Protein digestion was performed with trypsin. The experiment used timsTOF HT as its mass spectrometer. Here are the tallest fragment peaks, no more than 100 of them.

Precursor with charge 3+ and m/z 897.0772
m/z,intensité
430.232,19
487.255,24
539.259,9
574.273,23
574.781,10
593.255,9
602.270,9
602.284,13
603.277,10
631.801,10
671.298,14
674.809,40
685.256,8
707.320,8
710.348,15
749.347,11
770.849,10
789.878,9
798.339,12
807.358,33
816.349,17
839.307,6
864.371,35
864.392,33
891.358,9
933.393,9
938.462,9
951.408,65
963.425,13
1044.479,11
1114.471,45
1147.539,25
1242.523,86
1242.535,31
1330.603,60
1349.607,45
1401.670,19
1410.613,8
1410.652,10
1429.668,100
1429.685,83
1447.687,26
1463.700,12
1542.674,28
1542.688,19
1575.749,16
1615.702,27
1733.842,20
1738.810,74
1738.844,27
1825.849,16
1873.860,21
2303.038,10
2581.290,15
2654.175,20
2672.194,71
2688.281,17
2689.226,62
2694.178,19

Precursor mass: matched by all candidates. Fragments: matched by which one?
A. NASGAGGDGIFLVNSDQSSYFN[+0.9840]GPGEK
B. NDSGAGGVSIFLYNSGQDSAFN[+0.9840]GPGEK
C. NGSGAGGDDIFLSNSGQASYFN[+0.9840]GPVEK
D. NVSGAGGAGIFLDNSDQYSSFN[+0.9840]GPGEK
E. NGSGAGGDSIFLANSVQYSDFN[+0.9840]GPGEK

E, namely NGSGAGGDSIFLANSVQYSDFN[+0.9840]GPGEK.

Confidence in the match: confident, 99%
Identified fragments: 430.232 y4 | 487.255 y5 | 602.284 y6 | 671.298 y12 2+ | 685.256 b9-H2O | 749.347 y7 | 798.339 b10-H2O | 807.358 y15 2+ | 816.349 b10 | 864.371 y8 | 933.393 y9-H2O | 951.408 y9 | 963.425 b11 | 1114.471 y10 | 1147.539 b13 | 1242.523 y11 | 1330.603 b15-H2O | 1410.613 y13-H2O | 1429.668 b16-H2O | 1447.687 b16 | 1542.674 y14 | 1575.749 b17 | 1738.810 b18 | 1825.849 b19 | 1873.860 y17 | 2303.038 y22